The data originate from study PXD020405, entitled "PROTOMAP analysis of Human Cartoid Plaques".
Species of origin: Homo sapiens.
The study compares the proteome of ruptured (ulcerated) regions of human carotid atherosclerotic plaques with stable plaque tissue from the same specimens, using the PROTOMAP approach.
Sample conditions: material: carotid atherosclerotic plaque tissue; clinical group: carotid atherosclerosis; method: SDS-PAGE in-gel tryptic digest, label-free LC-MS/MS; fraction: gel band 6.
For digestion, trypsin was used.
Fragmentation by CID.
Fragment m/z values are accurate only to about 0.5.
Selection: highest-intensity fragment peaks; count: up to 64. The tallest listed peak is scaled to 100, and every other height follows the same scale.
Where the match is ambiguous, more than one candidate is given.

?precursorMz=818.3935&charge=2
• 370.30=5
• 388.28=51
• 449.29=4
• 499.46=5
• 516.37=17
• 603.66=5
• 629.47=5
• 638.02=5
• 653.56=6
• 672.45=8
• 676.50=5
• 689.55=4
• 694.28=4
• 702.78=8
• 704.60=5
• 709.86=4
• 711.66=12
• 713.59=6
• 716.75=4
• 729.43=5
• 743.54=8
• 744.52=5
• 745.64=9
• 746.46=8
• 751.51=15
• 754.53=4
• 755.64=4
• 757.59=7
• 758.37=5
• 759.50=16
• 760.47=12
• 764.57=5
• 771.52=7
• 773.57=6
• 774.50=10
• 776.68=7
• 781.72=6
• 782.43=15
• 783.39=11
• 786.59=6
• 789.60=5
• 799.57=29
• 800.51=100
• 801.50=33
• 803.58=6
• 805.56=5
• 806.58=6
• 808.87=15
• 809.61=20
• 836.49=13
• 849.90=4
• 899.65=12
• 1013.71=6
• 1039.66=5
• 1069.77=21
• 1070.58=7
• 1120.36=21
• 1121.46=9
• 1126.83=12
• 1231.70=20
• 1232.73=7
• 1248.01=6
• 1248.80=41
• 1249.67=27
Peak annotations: y(4)-H2O+ = 370.30, y(4)+ = 388.28, b(4)+ = 449.29, y(5)+ = 516.37, y(6)+ = 629.47, y(12)++ = 638.02, y(13)++ = 711.66, y(7)+ = 743.54, y(8)-H2O+ = 782.43, y(8)+ = 800.51, y(8)+ 13C = 801.50, p-H2O++ = 809.61, b(7)+ = 836.49, y(9)+ = 899.65, y(10)+ = 1013.71, b(11)-NH3+ = 1231.70, b(11)-NH3+ 13C = 1232.73, b(11)+ = 1248.80, b(11)+ 13C = 1249.67
Sequence: DVFSC(+71.04)NVGNLQPGSK
Reliability: 85%
Theoretical neutral mass: 1634.7723 Da
Error: +0.1 ppm
Matched intensity: 52%
Bonds covered: 10 of 14
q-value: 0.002
Protein match: von Willebrand factor A domain-containing protein 5A (VWA5A, O00534)
Position in protein: 108-122
Organism: Homo sapiens
Residues whose order the peaks leave open: D1-V2, P12-K15